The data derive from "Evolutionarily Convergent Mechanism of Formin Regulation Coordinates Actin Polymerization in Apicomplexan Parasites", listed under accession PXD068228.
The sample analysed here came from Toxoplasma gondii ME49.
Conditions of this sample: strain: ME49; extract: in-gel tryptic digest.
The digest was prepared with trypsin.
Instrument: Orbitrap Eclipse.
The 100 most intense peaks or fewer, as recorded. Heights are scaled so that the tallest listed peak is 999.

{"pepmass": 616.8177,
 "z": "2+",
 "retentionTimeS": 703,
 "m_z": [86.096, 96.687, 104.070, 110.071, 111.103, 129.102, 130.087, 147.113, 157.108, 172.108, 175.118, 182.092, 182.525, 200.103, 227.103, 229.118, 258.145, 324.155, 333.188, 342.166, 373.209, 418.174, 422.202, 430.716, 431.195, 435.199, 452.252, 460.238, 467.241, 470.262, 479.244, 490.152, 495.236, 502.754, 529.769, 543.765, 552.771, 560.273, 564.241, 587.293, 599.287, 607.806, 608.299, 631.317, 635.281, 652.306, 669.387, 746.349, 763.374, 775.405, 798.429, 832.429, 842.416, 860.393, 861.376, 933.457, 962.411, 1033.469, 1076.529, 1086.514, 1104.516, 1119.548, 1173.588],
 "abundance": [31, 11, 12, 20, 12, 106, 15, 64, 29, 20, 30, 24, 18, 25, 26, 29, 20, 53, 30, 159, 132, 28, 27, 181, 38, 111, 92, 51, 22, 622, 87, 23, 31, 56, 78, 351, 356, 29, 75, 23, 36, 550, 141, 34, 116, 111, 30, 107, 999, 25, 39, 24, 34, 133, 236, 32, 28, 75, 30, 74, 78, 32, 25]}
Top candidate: RYDEAKPPEK, probability 0.99
Molecular formula: C54H85N15O18; Error: +0.9 ppm; Explained intensity: 67%; Backbone bonds with an ion: 8 of 9; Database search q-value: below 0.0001; Stretches of unproven order: Y2-D3
Peaks accounted for:
* 147.113 = y1
* 373.209 = y3
* 470.262 = y4
* 669.387 = y6
* 798.429 = y7
* 1076.529 = y9
* 435.199 = b3
* 564.241 = b4
* 635.281 = b5
* 763.374 = b6
* 430.716 = b7^2+
* 479.244 = b8^2+
* 1086.514 = b9
* 543.765 = b9^2+
* 129.102 = y1-H2O
* 130.087 = y1-NH3
* 258.145 = y2-H2O
* 452.252 = y4-H2O
* 418.174 = b3-NH3
* 746.349 = b6-NH3
* 842.416 = b7-H2O
* 422.202 = b7-NH3^2+
* 607.806 = parent-H2O^2+
* 608.299 = parent-NH3^2+
* 227.103 = PE internal
* 324.155 = PPE internal